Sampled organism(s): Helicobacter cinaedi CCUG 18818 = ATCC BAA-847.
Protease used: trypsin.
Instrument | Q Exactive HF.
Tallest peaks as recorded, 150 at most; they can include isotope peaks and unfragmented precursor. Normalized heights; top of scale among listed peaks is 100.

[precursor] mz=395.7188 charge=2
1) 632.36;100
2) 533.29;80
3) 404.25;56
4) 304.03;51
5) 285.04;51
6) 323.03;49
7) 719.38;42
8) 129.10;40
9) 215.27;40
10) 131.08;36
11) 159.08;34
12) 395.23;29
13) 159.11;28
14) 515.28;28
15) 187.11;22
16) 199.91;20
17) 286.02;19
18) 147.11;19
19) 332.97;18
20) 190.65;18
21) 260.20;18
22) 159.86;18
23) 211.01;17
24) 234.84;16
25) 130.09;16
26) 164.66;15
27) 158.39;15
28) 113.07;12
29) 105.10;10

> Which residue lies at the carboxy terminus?
The residue is lysine (K).

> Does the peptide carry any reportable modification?
No, none to report.

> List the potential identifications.
ASVESGLK
Probability: 0.99
Other contenders: none in contention

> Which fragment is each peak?
147.11 is y_1, 260.20 is y_2, 404.25 is y_4, 533.29 is y_5, 632.36 is y_6, 719.38 is y_7, 159.08 is b_2, 129.10 is y_1-H2O, 130.09 is y_1-NH3, 515.28 is y_5-H2O, 131.08 is a_2, 159.11 is internal-SV-CO, 187.11 is internal-SV

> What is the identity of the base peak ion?
Identity of m/z 632.36: y_6 - the last 6 residues (VESGLK), charge 1+.

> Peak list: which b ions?
b2.